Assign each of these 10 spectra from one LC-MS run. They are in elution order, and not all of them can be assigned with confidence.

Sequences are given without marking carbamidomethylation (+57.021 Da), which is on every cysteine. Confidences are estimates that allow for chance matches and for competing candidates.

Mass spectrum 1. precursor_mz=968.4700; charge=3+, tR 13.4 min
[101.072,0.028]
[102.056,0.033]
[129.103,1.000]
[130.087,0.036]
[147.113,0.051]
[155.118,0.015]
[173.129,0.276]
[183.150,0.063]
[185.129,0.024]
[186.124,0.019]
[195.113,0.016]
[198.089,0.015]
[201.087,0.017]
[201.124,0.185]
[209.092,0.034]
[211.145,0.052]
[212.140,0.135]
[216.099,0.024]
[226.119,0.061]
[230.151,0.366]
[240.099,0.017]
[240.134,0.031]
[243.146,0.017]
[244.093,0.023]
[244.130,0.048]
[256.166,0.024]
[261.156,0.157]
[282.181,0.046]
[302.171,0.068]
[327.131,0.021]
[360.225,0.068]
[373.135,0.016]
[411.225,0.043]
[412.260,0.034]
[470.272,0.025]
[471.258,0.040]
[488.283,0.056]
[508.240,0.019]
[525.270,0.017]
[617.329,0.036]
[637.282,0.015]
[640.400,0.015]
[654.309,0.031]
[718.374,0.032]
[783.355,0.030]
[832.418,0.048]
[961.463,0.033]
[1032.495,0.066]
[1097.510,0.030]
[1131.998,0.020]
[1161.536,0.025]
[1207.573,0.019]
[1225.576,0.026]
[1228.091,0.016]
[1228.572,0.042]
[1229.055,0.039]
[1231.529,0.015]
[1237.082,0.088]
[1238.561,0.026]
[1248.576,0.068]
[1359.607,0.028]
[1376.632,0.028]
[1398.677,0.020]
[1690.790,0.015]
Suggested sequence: SLTKPLAENEEGEKQSEAENTEQVNK with an M+1 precursor
Estimated probability: 90%
Calculated monoisotopic mass: 2901.3840 Da
Peak identities: imm Q 101.072, imm E 102.056, y_1-H2O 129.103, y_1-NH3 130.087, y_1 147.113, a_2 173.129, internal PL-CO 183.150, internal LA 185.129, internal QS-H2O 198.089, internal AE 201.087, b_2 201.124, internal PL 211.145, internal TK-H2O 212.140, internal QS 216.099, internal TK 230.151, y_2-H2O 243.146, internal EN 244.093, y_2-NH3 244.130, y_2 261.156, internal PLA 282.181, b_3 302.171, y_3 360.225, internal ENE 373.135, internal PLAE 411.225, b_4-H2O 412.260, y_4-H2O 470.272, y_4-NH3 471.258, y_4 488.283, y_9-NH3^2 508.240, internal PLAEN 525.270, y_5 617.329, b_6 640.400, internal PLAENE 654.309, y_6 718.374, y_7 832.418, y_8 961.463, y_9 1032.495, y_20^2 1131.998, y_10 1161.536, y_22^2 1237.082, y_11 1248.576, y_12-NH3 1359.607, y_12 1376.632, b_13 1398.677, y_15 1690.790

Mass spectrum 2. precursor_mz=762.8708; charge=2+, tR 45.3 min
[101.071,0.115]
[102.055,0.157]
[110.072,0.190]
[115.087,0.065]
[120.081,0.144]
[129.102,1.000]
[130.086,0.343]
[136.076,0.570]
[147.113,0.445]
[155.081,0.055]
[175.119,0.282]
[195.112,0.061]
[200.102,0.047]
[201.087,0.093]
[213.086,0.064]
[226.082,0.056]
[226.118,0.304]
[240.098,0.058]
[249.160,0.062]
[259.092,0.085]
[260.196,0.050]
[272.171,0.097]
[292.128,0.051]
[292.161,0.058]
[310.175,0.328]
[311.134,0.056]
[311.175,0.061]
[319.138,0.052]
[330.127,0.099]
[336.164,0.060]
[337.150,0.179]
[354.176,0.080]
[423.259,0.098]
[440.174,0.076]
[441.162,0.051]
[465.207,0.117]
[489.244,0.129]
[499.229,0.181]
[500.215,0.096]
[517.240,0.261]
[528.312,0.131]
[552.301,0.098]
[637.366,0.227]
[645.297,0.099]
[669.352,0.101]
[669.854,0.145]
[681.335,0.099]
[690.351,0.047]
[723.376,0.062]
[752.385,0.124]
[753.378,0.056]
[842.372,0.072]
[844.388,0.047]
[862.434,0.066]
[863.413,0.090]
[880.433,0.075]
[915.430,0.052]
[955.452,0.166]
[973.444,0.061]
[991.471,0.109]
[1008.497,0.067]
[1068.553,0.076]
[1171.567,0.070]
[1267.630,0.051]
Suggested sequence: [Gln->pyro-Glu]-QNKYQQAEELYK
Estimated probability: 99%
Calculated monoisotopic mass: 1523.7256 Da
Peak identities: imm Q 101.071, imm E 102.055, y_1-H2O 129.102, y_1-NH3 130.086, imm Y 136.076, y_1 147.113, internal QA 200.102, internal AE 201.087, b_2 226.082, internal EE 259.092, internal YQ 292.128, y_2 310.175, internal AEE 330.127, b_3-H2O 336.164, b_3-NH3 337.150, b_3 354.176, y_3 423.259, a_4 489.244, b_4-H2O 499.229, b_4-NH3 500.215, b_4 517.240, y_4 552.301, b_5 645.297, y_6 752.385, b_7 844.388, y_7-H2O 862.434, y_7-NH3 863.413, y_7 880.433, b_8 973.444, y_8-NH3 991.471, y_8 1008.497, y_9 1171.567

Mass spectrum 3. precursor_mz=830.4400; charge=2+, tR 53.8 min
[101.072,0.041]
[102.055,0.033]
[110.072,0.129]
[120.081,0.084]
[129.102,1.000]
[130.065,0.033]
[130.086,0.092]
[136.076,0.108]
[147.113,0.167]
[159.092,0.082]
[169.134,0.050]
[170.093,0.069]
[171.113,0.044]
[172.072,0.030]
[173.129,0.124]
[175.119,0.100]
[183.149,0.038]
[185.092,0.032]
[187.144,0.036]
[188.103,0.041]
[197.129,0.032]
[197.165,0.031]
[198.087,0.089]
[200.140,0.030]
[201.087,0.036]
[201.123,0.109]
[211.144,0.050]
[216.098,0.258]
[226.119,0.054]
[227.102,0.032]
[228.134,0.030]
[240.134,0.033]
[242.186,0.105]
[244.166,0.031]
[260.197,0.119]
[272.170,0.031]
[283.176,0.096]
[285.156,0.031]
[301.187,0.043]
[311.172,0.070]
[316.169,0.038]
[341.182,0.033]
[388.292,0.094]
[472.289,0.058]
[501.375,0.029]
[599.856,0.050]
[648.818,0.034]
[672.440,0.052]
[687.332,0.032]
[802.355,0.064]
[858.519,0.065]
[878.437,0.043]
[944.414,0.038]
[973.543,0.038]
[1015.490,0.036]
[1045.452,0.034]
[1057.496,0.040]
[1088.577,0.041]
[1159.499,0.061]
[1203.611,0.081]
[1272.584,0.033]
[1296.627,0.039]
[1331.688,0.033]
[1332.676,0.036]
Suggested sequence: GGTLKDDDWGNIKIK
Estimated probability: 99%
Calculated monoisotopic mass: 1658.8628 Da
Peak identities: y_1-H2O 129.102, y_1-NH3 130.086, y_1 147.113, imm W 159.092, a_3 188.103, b_3-H2O 198.087, b_3 216.098, y_2-H2O 242.186, y_2 260.197, internal GNI 285.156, b_4-H2O 311.172, y_3 388.292, y_4 501.375, y_6 672.440, b_7 687.332, b_8 802.355, y_7 858.519, y_8 973.543, b_10 1045.452, y_9 1088.577, b_11 1159.499, y_10 1203.611, b_12 1272.584, y_11 1331.688

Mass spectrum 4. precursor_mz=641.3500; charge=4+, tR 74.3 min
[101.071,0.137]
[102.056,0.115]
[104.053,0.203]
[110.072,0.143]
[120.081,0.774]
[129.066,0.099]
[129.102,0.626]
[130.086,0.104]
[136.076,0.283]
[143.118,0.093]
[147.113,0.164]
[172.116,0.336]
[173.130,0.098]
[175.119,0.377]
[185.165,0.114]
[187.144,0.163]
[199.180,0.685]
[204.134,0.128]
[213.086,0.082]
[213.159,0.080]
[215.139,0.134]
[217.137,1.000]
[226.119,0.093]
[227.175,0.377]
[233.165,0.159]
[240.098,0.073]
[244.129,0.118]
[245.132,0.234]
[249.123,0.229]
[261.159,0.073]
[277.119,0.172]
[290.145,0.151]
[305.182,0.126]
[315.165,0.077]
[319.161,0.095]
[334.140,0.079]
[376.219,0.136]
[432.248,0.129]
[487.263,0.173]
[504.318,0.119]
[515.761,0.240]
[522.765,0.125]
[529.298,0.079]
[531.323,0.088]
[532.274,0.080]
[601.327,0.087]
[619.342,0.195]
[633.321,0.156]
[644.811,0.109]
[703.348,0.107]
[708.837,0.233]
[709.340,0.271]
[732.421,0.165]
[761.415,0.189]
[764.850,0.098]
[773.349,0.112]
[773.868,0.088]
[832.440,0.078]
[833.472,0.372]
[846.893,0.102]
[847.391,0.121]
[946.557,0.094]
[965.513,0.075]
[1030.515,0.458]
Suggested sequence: MIESLTKDKVQAGDVITIDKATGK with an M+1 precursor
Estimated probability: 60%
Competing matches: MIESLTKDKVQ[Deamidated]AGDVITIDKATGK 25%
A deamidated peptide is hard to tell from a heavier isotope of the unmodified one.
Peak identities, taking the likeliest candidate: imm Q 101.071, imm E 102.056, imm M 104.053, y_1-H2O 129.102, y_1-NH3 130.086, y_1 147.113, y_2 204.134, a_2 217.137, b_2 245.132, y_3 305.182, internal DKA 315.165, y_4 376.219, y_5 504.318, y_6-H2O 601.327, y_6 619.342, y_7 732.421, y_8 833.472, y_9 946.557

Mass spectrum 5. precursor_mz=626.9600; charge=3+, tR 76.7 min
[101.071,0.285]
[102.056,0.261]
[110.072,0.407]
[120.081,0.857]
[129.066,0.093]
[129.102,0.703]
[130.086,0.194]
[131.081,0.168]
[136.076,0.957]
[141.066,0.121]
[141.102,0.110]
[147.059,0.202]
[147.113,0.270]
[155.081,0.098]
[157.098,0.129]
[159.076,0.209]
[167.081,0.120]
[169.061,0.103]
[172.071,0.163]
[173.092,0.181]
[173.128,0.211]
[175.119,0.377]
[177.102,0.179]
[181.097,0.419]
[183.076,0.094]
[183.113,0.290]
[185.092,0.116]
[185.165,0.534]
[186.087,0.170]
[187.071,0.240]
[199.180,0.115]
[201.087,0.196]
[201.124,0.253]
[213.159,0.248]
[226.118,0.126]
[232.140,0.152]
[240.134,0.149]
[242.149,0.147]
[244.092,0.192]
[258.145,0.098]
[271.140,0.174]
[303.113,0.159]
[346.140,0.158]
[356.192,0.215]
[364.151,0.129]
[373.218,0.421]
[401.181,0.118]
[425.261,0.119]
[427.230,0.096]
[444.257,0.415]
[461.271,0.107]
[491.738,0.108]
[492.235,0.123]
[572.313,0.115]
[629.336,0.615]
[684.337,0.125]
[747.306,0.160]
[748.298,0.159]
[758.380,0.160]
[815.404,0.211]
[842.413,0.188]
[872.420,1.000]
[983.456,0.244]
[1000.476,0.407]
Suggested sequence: EAYMGN[Deamidated]VLQGGEGQAPTR
Estimated probability: 90%
Calculated monoisotopic mass: 1877.8578 Da
Peak identities: imm Q 101.071, a_1 102.056, imm Y 136.076, internal GE-CO 159.076, internal GE-H2O 169.061, a_2 173.092, y_1 175.119, b_2-H2O 183.076, internal VL-CO 185.165, internal QG 186.087, internal GE 187.071, b_2 201.087, internal VL 213.159, internal LQ 242.149, internal GGE 244.092, b_3-H2O 346.140, y_3-NH3 356.192, b_3 364.151, y_3 373.218, y_4-NH3 427.230, y_4 444.257, y_10-H2O^2 491.738, y_10-NH3^2 492.235, y_5 572.313, y_6 629.336, y_14-NH3^2 684.337, b_7-H2O 748.298, y_7 758.380, y_8 815.404, y_9 872.420, y_10-NH3 983.456, y_10 1000.476

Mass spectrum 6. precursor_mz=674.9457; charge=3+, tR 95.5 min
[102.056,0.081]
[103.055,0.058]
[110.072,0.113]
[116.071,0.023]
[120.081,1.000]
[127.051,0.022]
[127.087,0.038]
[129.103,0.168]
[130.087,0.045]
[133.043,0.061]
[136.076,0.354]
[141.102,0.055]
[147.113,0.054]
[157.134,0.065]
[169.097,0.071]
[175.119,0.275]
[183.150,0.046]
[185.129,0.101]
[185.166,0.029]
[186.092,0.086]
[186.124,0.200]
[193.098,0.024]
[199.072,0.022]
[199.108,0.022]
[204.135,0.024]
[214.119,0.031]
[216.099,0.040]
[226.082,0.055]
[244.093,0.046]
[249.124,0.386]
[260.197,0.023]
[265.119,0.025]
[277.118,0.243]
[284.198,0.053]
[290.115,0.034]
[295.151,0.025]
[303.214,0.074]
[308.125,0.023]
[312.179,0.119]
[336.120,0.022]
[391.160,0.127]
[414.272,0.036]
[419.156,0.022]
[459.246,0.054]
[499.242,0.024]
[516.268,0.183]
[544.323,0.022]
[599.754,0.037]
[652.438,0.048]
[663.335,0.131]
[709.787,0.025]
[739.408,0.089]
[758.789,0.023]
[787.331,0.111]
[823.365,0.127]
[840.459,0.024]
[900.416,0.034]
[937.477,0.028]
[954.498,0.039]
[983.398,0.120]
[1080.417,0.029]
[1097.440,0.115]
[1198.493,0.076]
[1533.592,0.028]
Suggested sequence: FENVN[Deamidated]GYTNCCFGFHR
Estimated probability: 99%
Calculated monoisotopic mass: 2021.8149 Da
Peak identities: imm E 102.056, imm H 110.072, imm F 120.081, imm C(cam) 133.043, imm Y 136.076, y_1 175.119, internal NV-CO 186.124, internal NV 214.119, internal TN 216.099, internal EN-H2O 226.082, internal EN 244.093, a_2 249.124, internal YT 265.119, b_2 277.118, y_2-NH3 295.151, y_2 312.179, internal N[Deamidated]GY 336.120, b_3 391.160, y_3 459.246, y_4-NH3 499.242, y_4 516.268, y_9^2 599.754, y_5 663.335, y_11^2 709.787, y_12-NH3^2 758.789, y_6 823.365, y_7 983.398, y_8-NH3 1080.417, y_8 1097.440, y_9 1198.493, y_12 1533.592

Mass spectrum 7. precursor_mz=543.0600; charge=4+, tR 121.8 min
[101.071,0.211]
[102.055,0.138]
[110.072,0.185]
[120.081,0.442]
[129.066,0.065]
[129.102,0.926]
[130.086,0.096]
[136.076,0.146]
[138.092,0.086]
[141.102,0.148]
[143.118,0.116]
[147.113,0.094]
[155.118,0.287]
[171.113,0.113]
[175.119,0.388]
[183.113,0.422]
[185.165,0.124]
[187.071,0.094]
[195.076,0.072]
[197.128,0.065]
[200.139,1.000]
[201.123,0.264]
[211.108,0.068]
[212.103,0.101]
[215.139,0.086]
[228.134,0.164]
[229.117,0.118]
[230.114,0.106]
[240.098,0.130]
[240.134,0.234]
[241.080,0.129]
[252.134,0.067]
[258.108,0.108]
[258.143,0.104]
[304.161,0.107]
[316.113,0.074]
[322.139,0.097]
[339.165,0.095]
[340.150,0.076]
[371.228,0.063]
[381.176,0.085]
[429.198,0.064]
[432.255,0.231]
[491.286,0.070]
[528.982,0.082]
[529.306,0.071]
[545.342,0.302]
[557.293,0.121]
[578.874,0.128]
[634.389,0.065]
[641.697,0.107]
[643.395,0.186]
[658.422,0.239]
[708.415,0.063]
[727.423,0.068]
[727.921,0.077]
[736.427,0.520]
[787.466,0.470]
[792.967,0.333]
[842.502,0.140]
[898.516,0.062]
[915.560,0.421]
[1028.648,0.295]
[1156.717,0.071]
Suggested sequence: NLQ[Deamidated]EVLGEEKLKEILKER
Estimated probability: 70%
Competing matches: NLQEVLGEEKLKEILKER with an M+1 precursor 20%; N[Deamidated]LQEVLGEEKLKEILKER 5%
Peak identities, taking the likeliest candidate: imm E 102.055, internal LG-CO 143.118, internal LG 171.113, y_1 175.119, internal GE 187.071, a_2 200.139, internal EV-CO 201.123, b_2-NH3 211.108, b_2 228.134, internal EV 229.117, internal EK-H2O 240.134, internal EK 258.143, y_2 304.161, internal GEE 316.113, b_3-H2O 339.165, b_3-NH3 340.150, internal EKL 371.228, internal LGEE 429.198, y_3 432.255, y_12^3 491.286, y_13^3 528.982, y_4 545.342, y_9^2 578.874, y_10-H2O^2 634.389, y_10^2 643.395, y_5 658.422, y_12-H2O^2 727.423, y_12-NH3^2 727.921, y_12^2 736.427, y_6 787.466, y_13^2 792.967, y_14^2 842.502, y_15-NH3^2 898.516, y_7 915.560, y_8 1028.648

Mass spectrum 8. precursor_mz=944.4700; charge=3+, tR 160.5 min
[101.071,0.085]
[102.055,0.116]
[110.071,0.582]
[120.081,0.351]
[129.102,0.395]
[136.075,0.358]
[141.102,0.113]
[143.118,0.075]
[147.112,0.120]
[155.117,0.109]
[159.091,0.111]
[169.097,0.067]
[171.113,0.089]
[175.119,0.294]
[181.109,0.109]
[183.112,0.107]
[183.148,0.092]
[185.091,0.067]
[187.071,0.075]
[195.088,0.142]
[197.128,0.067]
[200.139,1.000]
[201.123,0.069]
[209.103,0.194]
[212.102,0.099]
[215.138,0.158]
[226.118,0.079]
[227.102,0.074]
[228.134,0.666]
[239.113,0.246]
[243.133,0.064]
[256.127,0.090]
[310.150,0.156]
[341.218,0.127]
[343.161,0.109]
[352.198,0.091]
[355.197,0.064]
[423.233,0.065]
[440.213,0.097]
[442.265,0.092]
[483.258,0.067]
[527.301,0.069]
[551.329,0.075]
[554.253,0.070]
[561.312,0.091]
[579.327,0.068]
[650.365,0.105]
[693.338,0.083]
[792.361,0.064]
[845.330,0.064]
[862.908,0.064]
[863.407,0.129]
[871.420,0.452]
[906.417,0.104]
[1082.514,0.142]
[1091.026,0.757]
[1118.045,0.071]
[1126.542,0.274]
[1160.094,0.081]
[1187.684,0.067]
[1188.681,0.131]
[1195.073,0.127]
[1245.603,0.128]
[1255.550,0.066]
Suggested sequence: NIITHAPNLDNIELYWNSYNNRR with an M+1 precursor
Estimated probability: 90%
Calculated monoisotopic mass: 2829.3947 Da
Peak identities: imm E 102.055, imm H 110.071, imm Y 136.075, internal AP-CO 141.102, imm W 159.091, internal AP 169.097, y_1 175.119, internal HA-CO 181.109, internal IT-H2O 197.128, a_2 200.139, internal HA 209.103, internal PN 212.102, internal IT 215.138, b_2 228.134, internal TH 239.113, internal IE 243.133, internal THA 310.150, b_3 341.218, internal NLD 343.161, internal ITH 352.198, internal ITHA 423.233, internal PNLD 440.213, b_4 442.265, a_5 551.329, internal PNLDN 554.253, b_5-H2O 561.312, b_5 579.327, b_6 650.365, y_10^2 693.338, y_13-NH3^2 862.908, y_13-NH3^2 iso1 863.407, y_13^2 871.420, y_7-NH3 906.417, y_17-NH3^2 1082.514, y_17^2 1091.026, y_18^2 1126.542, y_19^2 1195.073, y_20^2 1245.603, y_9-NH3 1255.550

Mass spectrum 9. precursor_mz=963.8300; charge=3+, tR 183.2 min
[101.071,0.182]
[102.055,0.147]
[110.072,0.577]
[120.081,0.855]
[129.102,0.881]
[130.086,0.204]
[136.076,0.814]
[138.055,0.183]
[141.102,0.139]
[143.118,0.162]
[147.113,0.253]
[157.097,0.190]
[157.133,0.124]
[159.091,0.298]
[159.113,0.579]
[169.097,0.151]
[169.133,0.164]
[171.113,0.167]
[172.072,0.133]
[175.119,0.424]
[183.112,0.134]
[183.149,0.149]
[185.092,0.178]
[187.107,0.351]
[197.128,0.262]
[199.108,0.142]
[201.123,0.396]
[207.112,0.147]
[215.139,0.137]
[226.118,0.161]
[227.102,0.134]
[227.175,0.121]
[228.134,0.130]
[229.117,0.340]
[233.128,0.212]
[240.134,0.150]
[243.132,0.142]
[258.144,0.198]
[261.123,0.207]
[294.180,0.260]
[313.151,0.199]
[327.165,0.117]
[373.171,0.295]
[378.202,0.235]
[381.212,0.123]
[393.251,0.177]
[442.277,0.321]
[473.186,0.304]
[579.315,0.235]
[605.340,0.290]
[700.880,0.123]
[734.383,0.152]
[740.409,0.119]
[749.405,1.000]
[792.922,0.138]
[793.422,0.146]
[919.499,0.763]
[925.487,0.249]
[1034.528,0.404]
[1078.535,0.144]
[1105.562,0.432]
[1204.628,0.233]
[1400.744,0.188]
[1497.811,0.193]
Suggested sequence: SVSGLDSFGNLEVSPPVVAN[Deamidated]GKEYPLGR
Estimated probability: 90%
Calculated monoisotopic mass: 2888.4556 Da
Peak identities: imm E 102.055, imm F 120.081, imm Y 136.076, internal GL-CO 143.118, internal SP-CO 157.097, a_2 159.113, b_2-H2O 169.097, internal PV-CO 169.133, internal GL 171.113, internal GN 172.072, y_1 175.119, internal SP 185.092, b_2 187.107, internal PV 197.128, internal LD-CO 201.123, internal LE-CO 215.139, internal NL 228.134, internal LD 229.117, internal YP-CO 233.128, internal KE-H2O 240.134, internal LE 243.132, internal KE 258.144, internal YP 261.123, internal PPV 294.180, b_4-H2O 313.151, internal SGLD 373.171, internal VSPP 381.212, internal PPVV 393.251, y_4 442.277, internal PPVVAN[Deamidated] 579.315, y_5 605.340, y_13^2 700.880, y_6 734.383, y_14^2 749.405, y_15^2 792.922, y_15^2 iso1 793.422, y_8 919.499, y_9 1034.528, y_10 1105.562, y_11 1204.628, y_13 1400.744, y_14 1497.811

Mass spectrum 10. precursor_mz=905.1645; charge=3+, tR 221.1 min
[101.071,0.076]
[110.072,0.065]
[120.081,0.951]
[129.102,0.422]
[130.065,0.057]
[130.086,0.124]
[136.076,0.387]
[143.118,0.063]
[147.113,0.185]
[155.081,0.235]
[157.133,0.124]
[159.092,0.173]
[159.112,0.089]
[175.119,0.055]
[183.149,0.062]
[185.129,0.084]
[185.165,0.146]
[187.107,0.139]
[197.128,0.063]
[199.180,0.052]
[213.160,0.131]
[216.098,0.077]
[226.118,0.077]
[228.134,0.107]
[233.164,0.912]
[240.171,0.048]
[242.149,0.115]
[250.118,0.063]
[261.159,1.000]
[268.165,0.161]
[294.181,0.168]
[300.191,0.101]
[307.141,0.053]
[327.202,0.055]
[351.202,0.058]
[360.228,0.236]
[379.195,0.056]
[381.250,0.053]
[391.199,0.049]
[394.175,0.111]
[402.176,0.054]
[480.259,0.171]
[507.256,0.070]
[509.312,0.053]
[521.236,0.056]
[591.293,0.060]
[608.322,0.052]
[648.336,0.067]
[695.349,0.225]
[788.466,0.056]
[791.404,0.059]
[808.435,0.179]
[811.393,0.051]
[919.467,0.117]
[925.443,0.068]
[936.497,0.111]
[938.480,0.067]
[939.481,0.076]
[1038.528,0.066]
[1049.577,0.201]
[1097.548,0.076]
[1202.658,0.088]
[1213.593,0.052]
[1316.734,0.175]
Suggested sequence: FLVLNYKDKFEPGILQLSQWFK
Estimated probability: 99%
Calculated monoisotopic mass: 2712.4679 Da
Peak identities: imm Q 101.071, imm F 120.081, y_1-H2O 129.102, y_1-NH3 130.086, imm Y 136.076, y_1 147.113, internal PG 155.081, imm W 159.092, internal LV-CO 185.165, internal LV 213.160, internal SQ 216.098, internal LN 228.134, a_2 233.164, internal LQ 242.149, b_2 261.159, internal PGI 268.165, y_2 294.181, internal VLN 327.202, b_3 360.228, internal PGIL 381.250, internal LNY 391.199, internal SQW 402.176, y_3 480.259, internal NYKD 521.236, y_4-NH3 591.293, y_4 608.322, y_5 695.349, y_6-NH3 791.404, y_6 808.435, y_7-NH3 919.467, y_7 936.497, y_8 1049.577, y_10-NH3 1202.658, y_11 1316.734

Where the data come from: The sample material stems from Homo sapiens. The digest was prepared with trypsin. Precursors were fragmented using HCD.